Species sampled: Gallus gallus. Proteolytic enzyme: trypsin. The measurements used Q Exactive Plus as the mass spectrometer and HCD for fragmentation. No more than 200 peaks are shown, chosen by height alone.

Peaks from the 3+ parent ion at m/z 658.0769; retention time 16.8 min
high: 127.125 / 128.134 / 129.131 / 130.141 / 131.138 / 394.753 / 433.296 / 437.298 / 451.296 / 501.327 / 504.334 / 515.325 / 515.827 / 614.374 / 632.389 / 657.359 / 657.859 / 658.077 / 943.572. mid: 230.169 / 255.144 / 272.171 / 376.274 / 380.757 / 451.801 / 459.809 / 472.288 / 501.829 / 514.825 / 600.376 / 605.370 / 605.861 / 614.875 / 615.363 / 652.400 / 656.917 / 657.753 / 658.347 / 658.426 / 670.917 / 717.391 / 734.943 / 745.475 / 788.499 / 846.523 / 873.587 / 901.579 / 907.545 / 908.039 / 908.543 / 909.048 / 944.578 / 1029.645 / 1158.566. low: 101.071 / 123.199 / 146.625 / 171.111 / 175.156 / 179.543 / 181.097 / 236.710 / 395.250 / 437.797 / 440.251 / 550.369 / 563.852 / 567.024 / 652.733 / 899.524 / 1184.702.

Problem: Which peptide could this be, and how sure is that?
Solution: (tmt)-K(tmt)SNLQPTLQAGK(tmt) (0.99)

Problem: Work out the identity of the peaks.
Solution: b5++ = 515.325 | reporter = 128.134 | reporter = 131.138 | reporter = 130.141 | y7+ = 943.572 | y3+ = 504.334 | reporter = 129.131 | y2+ = 433.296 | reporter = 127.125 | y4+ = 632.389 | precursor+++ = 658.077 | b4++ = 451.296 | b5++ isotope = 515.827 | b7++ = 614.374 | b3++ = 394.753 | b5+ = 1029.645 | whole tag = 230.169 | y5+ = 745.475 | precursor-NH3+++ = 652.400 | b7-H2O++ = 605.370 | y1+ = 376.274 | y4-NH3+ = 615.363 | b4+ = 901.579 | b7++ isotope = 614.875 | y6+ = 846.523 | a4+ = 873.587 | b3+ = 788.499 | y7+ isotope = 944.578 | y7++ = 472.288 | b4++ isotope = 451.801 | b7-NH3++ = 605.861 | b9++ = 734.943 | b8++ = 670.917 | b6++ = 563.852 | y9+ = 1184.702 | precursor-NH3+++ isotope = 652.733 | int. LQPT = 440.251 | Q immonium = 101.071